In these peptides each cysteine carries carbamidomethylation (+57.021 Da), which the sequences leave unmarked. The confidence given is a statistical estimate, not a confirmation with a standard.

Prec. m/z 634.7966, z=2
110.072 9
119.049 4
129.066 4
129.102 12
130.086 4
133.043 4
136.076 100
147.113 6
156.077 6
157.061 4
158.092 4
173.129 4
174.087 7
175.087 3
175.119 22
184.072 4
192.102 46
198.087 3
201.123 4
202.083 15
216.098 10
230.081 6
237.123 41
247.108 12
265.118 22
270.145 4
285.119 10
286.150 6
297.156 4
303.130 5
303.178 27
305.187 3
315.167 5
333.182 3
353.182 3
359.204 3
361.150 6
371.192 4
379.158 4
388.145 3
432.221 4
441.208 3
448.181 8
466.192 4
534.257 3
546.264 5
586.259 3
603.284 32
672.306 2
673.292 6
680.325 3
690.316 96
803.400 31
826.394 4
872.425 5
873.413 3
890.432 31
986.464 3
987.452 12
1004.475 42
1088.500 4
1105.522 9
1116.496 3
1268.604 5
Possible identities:
  YTNSLSGNEQR - 0.99
Chemical formula: C51H81N17O21
Calculated monoisotopic mass: 1267.5793 Da
Precursor error: -0.5 ppm
Matched intensity: 80%
Backbone bonds with an ion: 10 of 10
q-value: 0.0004
Neutral mass: 1267.579 Da
Annotation:
110.072 9 unknown
119.049 4 unknown
129.066 4 unknown
129.102 12 unknown
130.086 4 unknown
133.043 4 unknown
136.076 100 immonium Y
147.113 6 unknown
156.077 6 unknown
157.061 4 unknown
158.092 4 y1-NH3
173.129 4 internal SL-CO
174.087 7 internal NS-CO
175.087 3 unknown
175.119 22 y1
184.072 4 internal NS-H2O
192.102 46 unknown
198.087 3 internal TN-H2O
201.123 4 internal SL
202.083 15 internal NS
216.098 10 internal TN
230.081 6 unknown
237.123 41 a2
247.108 12 b2-H2O
265.118 22 b2
270.145 4 unknown
285.119 10 internal TNS-H2O
286.150 6 y2-NH3
297.156 4 internal NSL-H2O
303.130 5 internal TNS
303.178 27 y2
305.187 3 unknown
315.167 5 internal NSL
333.182 3 unknown
353.182 3 unknown
359.204 3 unknown
361.150 6 b3-H2O
371.192 4 unknown
379.158 4 b3
388.145 3 internal SGNE
432.221 4 y3
441.208 3 unknown
448.181 8 b4-H2O
466.192 4 b4
534.257 3 unknown
546.264 5 y4
586.259 3 y5-NH3
603.284 32 y5
672.306 2 y6-H2O
673.292 6 y6-NH3
680.325 3 unknown
690.316 96 y6
803.400 31 y7
826.394 4 unknown
872.425 5 y8-H2O
873.413 3 y8-NH3
890.432 31 y8
986.464 3 y9-H2O
987.452 12 y9-NH3
1004.475 42 y9
1088.500 4 y10-NH3
1105.522 9 y10
1116.496 3 unknown
1268.604 5 unknown

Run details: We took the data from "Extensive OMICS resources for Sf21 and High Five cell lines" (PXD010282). Organisms in this study: Spodoptera frugiperda and Trichoplusia ni. The sample: strain: Sf21; material: cells; extract: tryptic peptides, high pH reversed-phase prefractionated; method: MaxQuant Andromeda peak list, HCD FTMS. Proteins were proteolysed with trypsin. The peak lists were processed by MaxQuant, which moves fragments of known charge to their 1+ m/z.